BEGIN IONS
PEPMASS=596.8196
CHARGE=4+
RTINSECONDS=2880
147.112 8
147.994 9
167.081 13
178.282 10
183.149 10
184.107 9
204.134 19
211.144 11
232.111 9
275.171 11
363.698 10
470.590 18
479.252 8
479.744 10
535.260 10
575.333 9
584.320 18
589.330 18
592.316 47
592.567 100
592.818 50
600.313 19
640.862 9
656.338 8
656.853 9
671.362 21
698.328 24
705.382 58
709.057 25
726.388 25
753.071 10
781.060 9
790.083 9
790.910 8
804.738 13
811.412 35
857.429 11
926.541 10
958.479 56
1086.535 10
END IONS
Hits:
1. QMLGERLFPLIQTMHSNLAGK 99%
PTMs: none
Elemental formula: C105H174N30O29S2
Mass error: -0.5 ppm
Explained intensity: 85%
Cleavages seen: 13 of 20
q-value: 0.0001
Observed mass: 2383.249 Da
Matched peaks: {"y1": 147.112, "internal PL-CO": 183.149, "y2": 204.134, "internal PL": 211.144, "a2": 232.111, "y3": 275.171, "y7²⁺": 363.698, "y13³⁺": 470.590, "b8-H2O²⁺": 479.252, "y9²⁺": 479.744, "y10-NH3²⁺": 535.260, "b10-H2O²⁺": 584.320, "y6": 589.330, "precursor-H2O⁴⁺": 592.316, "precursor-NH3⁴⁺": 592.567, "precursor-NH3⁴⁺ M+1": 592.818, "y11²⁺": 600.313, "b11-H2O²⁺": 640.862, "y12²⁺": 656.853, "y18³⁺": 671.362, "b6-NH3": 698.328, "y13²⁺": 705.382, "y19³⁺": 709.057, "y7": 726.388, "b7-NH3": 811.412, "y8": 857.429, "y9": 958.479, "y10": 1086.535}

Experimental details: The study covers Homo sapiens and Mus musculus. Sample details: genotype: JMJD5 wild type. The peptides result from digestion with trypsin. Note that the data were acquired on Orbitrap Fusion Lumos with HCD fragmentation.